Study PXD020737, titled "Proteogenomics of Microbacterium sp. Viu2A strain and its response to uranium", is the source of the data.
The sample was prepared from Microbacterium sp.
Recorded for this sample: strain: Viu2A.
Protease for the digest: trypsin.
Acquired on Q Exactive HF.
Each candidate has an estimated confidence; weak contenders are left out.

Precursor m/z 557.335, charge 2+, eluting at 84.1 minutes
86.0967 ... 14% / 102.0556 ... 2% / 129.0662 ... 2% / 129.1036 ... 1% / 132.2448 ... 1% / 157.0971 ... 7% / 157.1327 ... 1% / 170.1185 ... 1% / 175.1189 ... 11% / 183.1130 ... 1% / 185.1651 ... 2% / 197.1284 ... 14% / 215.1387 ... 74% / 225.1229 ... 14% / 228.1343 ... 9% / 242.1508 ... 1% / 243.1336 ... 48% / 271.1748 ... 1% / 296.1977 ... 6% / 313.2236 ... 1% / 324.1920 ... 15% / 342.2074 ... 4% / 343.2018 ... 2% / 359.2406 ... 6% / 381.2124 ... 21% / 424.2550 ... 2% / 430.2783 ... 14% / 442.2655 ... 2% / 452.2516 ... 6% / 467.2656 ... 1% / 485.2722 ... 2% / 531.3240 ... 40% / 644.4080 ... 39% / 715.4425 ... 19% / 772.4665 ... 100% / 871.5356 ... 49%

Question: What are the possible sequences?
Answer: ELVGALTAAIR
Match confidence: secure, 99%

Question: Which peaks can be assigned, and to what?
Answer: 175.1189 = y1; 359.2406 = y3; 430.2783 = y4; 531.3240 = y5; 644.4080 = y6; 715.4425 = y7; 772.4665 = y8; 871.5356 = y9; 243.1336 = b2; 271.1748 = y2-NH3; 225.1229 = b2-H2O; 324.1920 = b3-H2O; 381.2124 = b4-H2O; 452.2516 = b5-H2O; 102.0556 = a1; 215.1387 = a2; 129.0662 = internal GA; 129.1036 = internal VG-CO; 157.0971 = internal VG; 228.1343 = internal VGA; 242.1508 = internal GAL; 86.0967 = immonium L/I